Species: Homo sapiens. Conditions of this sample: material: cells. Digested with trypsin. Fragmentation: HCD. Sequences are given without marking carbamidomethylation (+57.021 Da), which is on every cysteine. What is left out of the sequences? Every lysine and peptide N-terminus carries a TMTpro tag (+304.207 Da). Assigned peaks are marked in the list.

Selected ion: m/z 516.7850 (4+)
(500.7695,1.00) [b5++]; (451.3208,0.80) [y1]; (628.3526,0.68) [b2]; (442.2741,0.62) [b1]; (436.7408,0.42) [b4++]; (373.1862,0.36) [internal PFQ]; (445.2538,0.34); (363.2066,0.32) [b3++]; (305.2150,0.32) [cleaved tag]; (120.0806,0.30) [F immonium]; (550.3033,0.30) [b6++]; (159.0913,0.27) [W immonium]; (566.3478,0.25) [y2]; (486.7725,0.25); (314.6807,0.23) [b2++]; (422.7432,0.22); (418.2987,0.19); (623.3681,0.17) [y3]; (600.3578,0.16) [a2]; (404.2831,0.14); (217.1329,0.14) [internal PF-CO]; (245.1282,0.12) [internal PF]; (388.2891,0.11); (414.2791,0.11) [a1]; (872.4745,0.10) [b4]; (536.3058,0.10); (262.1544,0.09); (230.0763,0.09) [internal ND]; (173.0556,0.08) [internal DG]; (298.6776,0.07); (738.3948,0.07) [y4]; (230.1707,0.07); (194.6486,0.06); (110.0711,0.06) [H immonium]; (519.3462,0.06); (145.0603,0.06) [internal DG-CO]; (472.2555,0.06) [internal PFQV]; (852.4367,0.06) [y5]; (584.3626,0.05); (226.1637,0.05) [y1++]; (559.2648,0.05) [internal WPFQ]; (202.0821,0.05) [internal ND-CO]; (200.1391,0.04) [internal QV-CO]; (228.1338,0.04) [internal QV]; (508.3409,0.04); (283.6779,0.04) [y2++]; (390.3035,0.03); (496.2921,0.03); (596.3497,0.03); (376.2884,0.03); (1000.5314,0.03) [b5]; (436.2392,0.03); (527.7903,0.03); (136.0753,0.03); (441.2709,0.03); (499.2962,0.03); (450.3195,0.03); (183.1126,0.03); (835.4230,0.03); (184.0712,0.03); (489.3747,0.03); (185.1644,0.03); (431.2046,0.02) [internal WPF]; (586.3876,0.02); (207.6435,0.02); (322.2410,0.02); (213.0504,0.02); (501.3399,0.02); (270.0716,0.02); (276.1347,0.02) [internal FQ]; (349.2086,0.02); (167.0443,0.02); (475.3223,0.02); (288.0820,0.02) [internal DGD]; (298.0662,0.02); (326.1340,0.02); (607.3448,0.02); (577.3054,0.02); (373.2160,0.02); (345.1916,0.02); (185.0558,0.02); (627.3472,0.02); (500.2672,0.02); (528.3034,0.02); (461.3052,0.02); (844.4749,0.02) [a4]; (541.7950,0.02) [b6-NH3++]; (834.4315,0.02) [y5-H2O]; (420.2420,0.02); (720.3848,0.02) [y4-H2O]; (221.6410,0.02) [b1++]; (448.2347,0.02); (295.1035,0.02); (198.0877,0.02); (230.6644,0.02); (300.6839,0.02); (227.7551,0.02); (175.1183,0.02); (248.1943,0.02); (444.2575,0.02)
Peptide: HWPFQVINDGDK
Chance of being right: 0.99
PTMs: only the fixed ones | Calculated mass: 2063.1086 Da | Precursor error: +1.1 ppm | Bond coverage: 11 of 11 | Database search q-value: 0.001 | From protein: Heat shock 70 kDa protein 1A (HSPA1A, P0DMV8) | Residues the ladder does not order: none